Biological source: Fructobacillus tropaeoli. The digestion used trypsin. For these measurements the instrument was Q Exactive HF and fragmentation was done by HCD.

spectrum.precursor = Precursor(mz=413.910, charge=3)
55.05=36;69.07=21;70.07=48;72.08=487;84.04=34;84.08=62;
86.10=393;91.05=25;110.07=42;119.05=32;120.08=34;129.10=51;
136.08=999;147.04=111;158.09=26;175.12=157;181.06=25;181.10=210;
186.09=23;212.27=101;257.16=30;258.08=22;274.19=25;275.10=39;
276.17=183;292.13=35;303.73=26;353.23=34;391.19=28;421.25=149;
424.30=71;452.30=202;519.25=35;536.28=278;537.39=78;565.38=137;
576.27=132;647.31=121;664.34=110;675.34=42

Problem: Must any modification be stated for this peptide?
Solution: Nope.

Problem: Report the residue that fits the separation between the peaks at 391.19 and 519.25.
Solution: The match is glutamine (Q): gap 128.06, residue mass 128.06.

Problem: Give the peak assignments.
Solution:
175.12  y1
276.17  y2
391.19  y3
519.25  y4
576.27  y5
675.34  y6
353.23  b3
452.30  b4
565.38  b5
158.09  y1-NH3
274.19  b5-H2O²⁺
424.30  a4
537.39  a5
186.09  internal GQ
70.07  imm. P
72.08  imm. V
84.04  imm. Q-NH3
86.10  imm. L/I

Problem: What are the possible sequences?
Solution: RPVVIVGQDTR (99%)

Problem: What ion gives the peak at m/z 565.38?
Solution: That's b5 at m/z 565.38, in other words the first 5 residues (RPVVI), charge 1+.

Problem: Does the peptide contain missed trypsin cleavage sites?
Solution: Missed sites: 0.

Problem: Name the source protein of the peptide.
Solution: Phosphoglucosamine mutase (glmM, A0A3F3H258), residues 48 to 58.

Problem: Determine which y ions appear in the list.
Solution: y1, y2, y3, y4, y5 and y6.